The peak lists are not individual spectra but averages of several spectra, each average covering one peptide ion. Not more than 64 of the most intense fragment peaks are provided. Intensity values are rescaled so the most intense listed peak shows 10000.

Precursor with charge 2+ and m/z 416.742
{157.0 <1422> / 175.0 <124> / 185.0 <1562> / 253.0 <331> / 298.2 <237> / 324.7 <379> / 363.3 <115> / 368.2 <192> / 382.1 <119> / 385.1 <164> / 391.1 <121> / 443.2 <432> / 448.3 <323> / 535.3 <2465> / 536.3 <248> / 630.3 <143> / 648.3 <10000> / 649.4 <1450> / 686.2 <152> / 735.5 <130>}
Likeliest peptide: AIISSVDK (confident)
Modified residues: none; Monoisotopic mass: 831.4702 Da; Cleavages seen: 3 of 7; Taxon: Schizosaccharomyces pombe; Residues the ladder does not order: A1-I2, S5-K8
Identified fragments: 648.3 is y6+, 535.3 is y5+, 185.0 is b2+, 649.4 is y6+ M+1, 157.0 is a2+, 324.7 is y6++, 448.3 is y4+, 536.3 is y5+ M+1, 298.2 is b3+

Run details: Material from Schizosaccharomyces pombe was analysed. The experiment used CID for fragmentation. Fragment masses are of low resolution, good to about 0.5 m/z.